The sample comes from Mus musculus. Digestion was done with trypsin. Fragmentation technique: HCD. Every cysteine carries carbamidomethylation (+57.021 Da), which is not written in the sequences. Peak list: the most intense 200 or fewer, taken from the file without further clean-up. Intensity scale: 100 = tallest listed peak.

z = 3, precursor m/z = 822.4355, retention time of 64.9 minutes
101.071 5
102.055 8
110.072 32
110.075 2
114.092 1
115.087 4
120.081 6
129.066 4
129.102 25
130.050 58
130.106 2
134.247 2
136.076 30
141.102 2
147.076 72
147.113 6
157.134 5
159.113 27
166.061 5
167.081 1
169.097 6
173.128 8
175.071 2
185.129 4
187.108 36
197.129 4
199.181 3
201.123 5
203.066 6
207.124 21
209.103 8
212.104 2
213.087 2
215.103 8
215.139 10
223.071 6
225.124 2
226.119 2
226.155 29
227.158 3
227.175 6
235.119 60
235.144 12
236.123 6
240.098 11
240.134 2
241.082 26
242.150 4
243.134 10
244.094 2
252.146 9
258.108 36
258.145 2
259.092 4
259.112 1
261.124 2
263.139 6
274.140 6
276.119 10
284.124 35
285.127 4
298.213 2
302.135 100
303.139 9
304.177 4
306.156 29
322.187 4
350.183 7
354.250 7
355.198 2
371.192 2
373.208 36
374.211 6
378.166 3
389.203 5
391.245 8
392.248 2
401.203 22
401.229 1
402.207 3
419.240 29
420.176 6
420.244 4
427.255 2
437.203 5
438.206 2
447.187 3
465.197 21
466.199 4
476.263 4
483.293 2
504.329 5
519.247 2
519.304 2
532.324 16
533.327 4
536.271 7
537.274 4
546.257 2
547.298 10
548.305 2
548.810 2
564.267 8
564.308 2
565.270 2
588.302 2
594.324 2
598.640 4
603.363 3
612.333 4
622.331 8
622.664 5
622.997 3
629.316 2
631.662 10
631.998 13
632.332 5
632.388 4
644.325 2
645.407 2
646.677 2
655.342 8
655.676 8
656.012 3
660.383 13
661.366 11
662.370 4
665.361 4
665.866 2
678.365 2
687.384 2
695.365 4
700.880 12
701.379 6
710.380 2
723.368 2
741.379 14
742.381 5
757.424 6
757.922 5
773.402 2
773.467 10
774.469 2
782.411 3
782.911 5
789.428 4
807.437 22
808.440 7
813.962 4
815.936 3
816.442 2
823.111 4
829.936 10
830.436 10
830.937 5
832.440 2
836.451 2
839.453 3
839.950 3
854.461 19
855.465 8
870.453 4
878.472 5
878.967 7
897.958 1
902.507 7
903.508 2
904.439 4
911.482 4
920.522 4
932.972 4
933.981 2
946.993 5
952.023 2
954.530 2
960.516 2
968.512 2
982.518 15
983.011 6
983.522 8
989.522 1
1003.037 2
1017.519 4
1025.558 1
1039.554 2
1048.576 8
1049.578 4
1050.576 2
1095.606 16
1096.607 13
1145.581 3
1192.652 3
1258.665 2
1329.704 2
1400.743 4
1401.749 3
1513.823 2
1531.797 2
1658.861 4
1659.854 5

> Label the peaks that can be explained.
y1: 147.08
y2: 276.12
y3: 389.20
y6: 710.38
y7: 807.44
y8: 920.52
y10: 1048.58
b2: 187.11
b3: 302.14
b4: 401.20
b5: 564.27
b10(2+): 588.30
b14(2+): 773.40
b15: 1658.86
b15(2+): 829.94
b17(2+): 946.99
b18(2+): 982.52
y1-H2O: 129.07
y1-NH3: 130.05
y2-H2O: 258.11
y2-NH3: 259.09
y3-H2O: 371.19
y8-H2O: 902.51
y15-NH3: 1659.85
b2-H2O: 169.10
b3-H2O: 284.12
b5-H2O: 546.26
a2: 159.11
a3: 274.14
a4: 373.21
a5: 536.27
int AL-CO: 157.13
int SD-CO: 175.07
int AL: 185.13
int IL-CO: 199.18
int SD: 203.07
int PH-CO: 207.12
int HA: 209.10
int DV: 215.10
int EL-CO: 215.14
int EL-H2O: 225.12
int PK: 226.16
int IL: 227.18
int PH: 235.12
int VY-CO: 235.14
int KE-H2O: 240.13
int LGA: 242.15
int EL: 243.13
int KE: 258.15
int YP: 261.12
int VY: 263.14
int AIL: 298.21
int PHA: 306.16
int HAI: 322.19
int PKK: 354.25
int DVY: 378.17
int ALPH: 419.24
int AILE: 427.26
int SDVY: 465.20
int PKKE: 483.29
int PHAIL: 532.32
int PKKEE: 612.33
int PHAILE: 661.37
int PKKEEE: 741.38
imm. Q: 101.07
imm. E: 102.06
imm. H: 110.07
imm. Y: 136.08
int PK 13C: 227.16
int PH 13C: 236.12
y2-H2O 13C: 259.11
b3-H2O 13C: 285.13
b3 13C: 303.14
a4 13C: 374.21
b4 13C: 402.21
int ALPH 13C: 420.24
int SDVY 13C: 466.20
int PHAIL 13C: 533.33
a5 13C: 537.27
b5 13C: 565.27
int PHAILE 13C: 662.37
int PKKEEE 13C: 742.38
y7 13C: 808.44
b15(2+) 13C: 830.44
b15(2+) 13C2: 830.94
y8-H2O 13C: 903.51
y10 13C: 1049.58
y10 13C2: 1050.58

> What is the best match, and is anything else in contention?
1. VSDVYPKKEEELGALPHAILEQ: confident